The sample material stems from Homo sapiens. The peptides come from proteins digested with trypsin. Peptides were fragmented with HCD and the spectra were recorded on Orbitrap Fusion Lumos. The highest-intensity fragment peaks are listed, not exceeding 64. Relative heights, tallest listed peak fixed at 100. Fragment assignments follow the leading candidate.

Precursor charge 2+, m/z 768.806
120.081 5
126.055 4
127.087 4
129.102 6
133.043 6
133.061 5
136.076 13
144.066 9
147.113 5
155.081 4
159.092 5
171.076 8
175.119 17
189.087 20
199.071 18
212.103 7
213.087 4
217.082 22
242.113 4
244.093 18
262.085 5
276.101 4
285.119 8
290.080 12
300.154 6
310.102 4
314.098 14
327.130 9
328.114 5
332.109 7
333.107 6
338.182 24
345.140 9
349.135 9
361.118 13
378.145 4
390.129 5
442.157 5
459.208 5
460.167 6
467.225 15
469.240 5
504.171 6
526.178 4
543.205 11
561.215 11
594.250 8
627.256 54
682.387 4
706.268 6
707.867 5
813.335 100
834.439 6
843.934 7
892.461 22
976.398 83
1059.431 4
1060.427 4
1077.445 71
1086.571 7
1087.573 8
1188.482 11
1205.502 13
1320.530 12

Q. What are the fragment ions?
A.
175.119: y1 +R
338.182: y2 +Y
467.225: y3 +E
627.256: y4 +C[+57.0215]
813.335: y5 +W
976.398: y6 +Y
1077.445: y7 +T
1205.502: y8 +Q
1320.530: y9 +D
217.082: b2 +N[+0.9840]T
332.109: b3 +D
460.167: b4 +Q
561.215: b5 +T
1059.431: y7-H2O
1060.427: y7-NH3
1188.482: y8-NH3
594.250: y8-H2O²⁺
199.071: b2-H2O
314.098: b3-H2O
442.157: b4-H2O
543.205: b5-H2O
706.268: b6-H2O
189.087: a2
244.093: DQ internal
262.085: C[+57.0215]E-CO internal
290.080: C[+57.0215]E internal
327.130: TDQ-H2O internal
345.140: TDQ internal
133.043: Imm-C(cam)
136.076: Imm-Y
159.092: Imm-W

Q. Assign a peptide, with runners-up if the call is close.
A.
1. N[+0.9840]TDQTYWC[+57.0215]EYR, 99%

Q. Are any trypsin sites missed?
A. No.

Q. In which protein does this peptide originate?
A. Fibroblast growth factor-binding protein 2 (FGFBP2, Q9BYJ0), residues 65 to 75.

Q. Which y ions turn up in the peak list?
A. y1, y2, y3, y4, y5, y6, y7, y8 and y9.